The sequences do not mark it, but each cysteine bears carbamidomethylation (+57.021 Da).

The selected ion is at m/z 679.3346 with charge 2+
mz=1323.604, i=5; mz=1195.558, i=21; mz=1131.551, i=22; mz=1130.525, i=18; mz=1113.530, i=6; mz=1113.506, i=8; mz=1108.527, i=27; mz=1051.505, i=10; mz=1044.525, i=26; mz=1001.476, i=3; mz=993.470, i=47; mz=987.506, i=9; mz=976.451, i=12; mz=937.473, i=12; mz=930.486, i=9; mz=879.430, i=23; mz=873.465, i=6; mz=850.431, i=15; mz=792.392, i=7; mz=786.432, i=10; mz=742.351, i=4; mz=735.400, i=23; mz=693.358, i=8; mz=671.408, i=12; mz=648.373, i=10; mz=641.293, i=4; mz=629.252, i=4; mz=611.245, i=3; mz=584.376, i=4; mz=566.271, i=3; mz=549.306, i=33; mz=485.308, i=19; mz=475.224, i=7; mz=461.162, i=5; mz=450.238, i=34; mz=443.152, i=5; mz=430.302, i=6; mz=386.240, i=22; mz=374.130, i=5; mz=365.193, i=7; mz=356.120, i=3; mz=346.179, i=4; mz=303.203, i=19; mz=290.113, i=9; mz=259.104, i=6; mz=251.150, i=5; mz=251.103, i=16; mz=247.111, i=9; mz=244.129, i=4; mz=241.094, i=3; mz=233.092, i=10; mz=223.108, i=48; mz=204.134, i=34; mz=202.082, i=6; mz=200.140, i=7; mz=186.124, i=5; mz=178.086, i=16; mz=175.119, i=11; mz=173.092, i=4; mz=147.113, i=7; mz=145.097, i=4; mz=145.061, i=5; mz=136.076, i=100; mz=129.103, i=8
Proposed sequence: NLHNSGFLANDR [0.99]
Modified residues: none | Molecular formula: C57H88N20O19 | Mass error: +0.9 ppm | Intensity explained: 19% | Bonds covered: 6 of 11 | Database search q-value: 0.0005 | Precursor neutral mass: 1356.655 Da
What each peak is: y1+ (175.119), a2+ (200.140), b3+ (365.193), y4+ (475.224), b5+ (566.271), y7+ (792.392), y8+ (879.430), y9-NH3+ (976.451), y9+ (993.470), b10-NH3+ (1051.505), y10-NH3+ (1113.506), y10+ (1130.525)
Probably co-isolated: YSGGGSDSVVM[Oxidation]VGK [z=2] - y1+ (147.113), y2+ (204.134), b2+ (251.103), y3+ (303.203), y4+ (450.238), y5+ (549.306), y6+ (648.373), y7+ (735.400), y8+ (850.431), y12+ (1108.527), y13+ (1195.558)

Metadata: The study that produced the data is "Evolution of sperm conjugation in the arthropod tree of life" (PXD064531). Conditions of this sample: organism: Cuerna striata; material: spermatostyles (pooled from several males); extract: SDS-PAGE gel slice, in-gel tryptic digest; fraction: gel slice 2. The protease here was trypsin. Instrument | Orbitrap Fusion Lumos.